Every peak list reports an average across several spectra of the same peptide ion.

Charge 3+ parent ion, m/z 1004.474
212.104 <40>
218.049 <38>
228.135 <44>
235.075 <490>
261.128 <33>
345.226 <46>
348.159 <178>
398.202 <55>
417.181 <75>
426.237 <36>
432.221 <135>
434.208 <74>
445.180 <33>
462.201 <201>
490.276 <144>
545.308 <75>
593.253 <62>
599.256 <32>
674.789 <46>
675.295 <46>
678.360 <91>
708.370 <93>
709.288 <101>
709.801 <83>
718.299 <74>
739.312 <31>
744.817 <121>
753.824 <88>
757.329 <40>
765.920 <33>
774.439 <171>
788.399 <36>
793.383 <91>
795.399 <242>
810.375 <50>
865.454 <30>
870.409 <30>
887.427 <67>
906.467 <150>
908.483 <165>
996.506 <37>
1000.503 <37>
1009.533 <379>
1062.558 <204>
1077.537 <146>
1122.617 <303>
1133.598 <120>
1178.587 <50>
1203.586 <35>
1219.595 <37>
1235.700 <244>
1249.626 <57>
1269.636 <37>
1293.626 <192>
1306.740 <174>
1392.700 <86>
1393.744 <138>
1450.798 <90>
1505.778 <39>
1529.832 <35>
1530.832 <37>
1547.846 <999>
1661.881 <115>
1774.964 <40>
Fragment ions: y3 +AVR at 345.226; y6 +FAD at 678.360; y7 +D at 793.383; y8 +I at 906.467; y10 +GV at 1062.558; y11 +A at 1133.598; y12 +C(cam) at 1293.626; y13 +V at 1392.700; y14 +L at 1505.778; b12^2 at 593.253; b13^2 +Y at 674.789; b14^2 +S at 718.299; b15^2 +A at 753.824; b16^2 +L at 810.375; b14-18^2 at 709.288; b15-18^2 at 744.817; internal-AGV at 228.135; b13^2 M+1 at 675.295; b14-18^2 M+1 at 709.801
Proposed peptides:
- APAMMAGHSL(diox)GEYSALVC(cam)AGVIDFADAVR	0.90
Modifications: dioxidation on L10 and carbamidomethylation on C18
Elemental formula: C129H203N35O42S3
Calculated monoisotopic mass: 3010.3987 Da
Bonds covered: 12 of 28
Protein's organism: Escherichia coli

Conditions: The sample material stems from Escherichia coli. Fragmented by HCD.